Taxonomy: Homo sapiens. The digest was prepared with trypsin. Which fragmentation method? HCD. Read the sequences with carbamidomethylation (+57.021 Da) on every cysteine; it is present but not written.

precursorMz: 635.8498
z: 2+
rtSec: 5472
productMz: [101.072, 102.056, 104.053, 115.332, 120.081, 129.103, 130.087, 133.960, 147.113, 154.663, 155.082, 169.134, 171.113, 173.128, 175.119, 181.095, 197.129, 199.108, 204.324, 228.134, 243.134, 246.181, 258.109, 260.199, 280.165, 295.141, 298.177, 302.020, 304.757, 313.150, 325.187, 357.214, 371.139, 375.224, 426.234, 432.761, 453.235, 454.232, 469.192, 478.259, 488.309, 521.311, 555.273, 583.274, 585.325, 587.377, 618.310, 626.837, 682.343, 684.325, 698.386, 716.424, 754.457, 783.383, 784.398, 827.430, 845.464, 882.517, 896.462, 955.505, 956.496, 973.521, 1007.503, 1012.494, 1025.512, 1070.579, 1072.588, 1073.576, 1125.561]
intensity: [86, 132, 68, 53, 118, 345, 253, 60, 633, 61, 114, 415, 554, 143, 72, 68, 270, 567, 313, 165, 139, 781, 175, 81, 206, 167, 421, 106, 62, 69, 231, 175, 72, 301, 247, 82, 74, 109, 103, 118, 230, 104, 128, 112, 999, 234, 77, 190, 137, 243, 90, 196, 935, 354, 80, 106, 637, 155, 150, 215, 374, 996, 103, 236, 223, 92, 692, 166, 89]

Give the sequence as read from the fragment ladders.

Charge 2+ and m/z 635.8498 put the neutral mass of the precursor at 1269.685 Da.

Series: y; read from: C-terminus; start: water plus a proton (19.018):
y1 147.113: +128.095 = K
y2 246.181: +99.068 = V
y3 375.224: +129.043 = E
y4 488.309: +113.085 = L/I
y5 587.377: +99.068 = V
y6 716.424: +129.047 = E
y7 845.464: +129.040 = E
y8 973.521: +128.057 = Q
y9 1072.588: +99.067 = V
From the last y ion to the intact peptide (MH+): 198.10 = possibly P + T (order not shown)

With a proton (1.007) as the starting point, the b ladder from the N-terminus reads:
b2 199.108: +198.101 = possibly P + T (order not shown)
b3 298.177: +99.069 = V
b4 426.234: +128.057 = Q
b5 555.273: +129.039 = E
b6 684.325: +129.052 = E
b7 783.383: +99.058 = V
b8 896.462: +113.079 = L/I
b9 1025.512: +129.050 = E
The gap from the last b ion to the whole peptide (MH+, less water) is 227.17, which corresponds to possibly K + V (order not shown)

So far the sequence reads [198.101]VQEEVLEVK, with masses in place of the unread parts. I and L are not distinguished.

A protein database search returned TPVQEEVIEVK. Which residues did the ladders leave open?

The gap of 198.101 is TP, calculated 198.100.
Peptide mass: 1269.682 Da (calculated).

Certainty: confident
Fragment ions: 147.11 [y1 +K], 246.18 [y2 +V], 375.22 [y3 +E], 488.31 [y4 +I], 587.38 [y5 +V], 716.42 [y6 +E], 845.46 [y7 +E], 973.52 [y8 +Q], 1072.59 [y9 +V], 585.33 [y10²⁺ +P], 199.11 [b2 +TP], 298.18 [b3 +V], 426.23 [b4 +Q], 555.27 [b5 +E], 684.33 [b6 +E], 783.38 [b7 +V], 896.46 [b8 +I], 1025.51 [b9 +E], 129.10 [y1-H2O], 130.09 [y1-NH3], 357.21 [y3-H2O], 955.51 [y8-H2O], 956.50 [y8-NH3], 478.26 [y8-H2O²⁺], 181.10 [b2-H2O], 280.17 [b3-H2O], 1007.50 [b9-H2O], 171.11 [a2], 626.84 [precursor-H2O²⁺], 169.13 [internal-PV-CO], 197.13 [internal-PV], 228.13 [internal-VQ], 243.13 [internal-IE], 258.11 [internal-QE], 325.19 [internal-PVQ], 454.23 [internal-PVQE], 583.27 [internal-PVQEE], 682.34 [internal-PVQEEV], 101.07 [immonium Q], 102.06 [immonium E]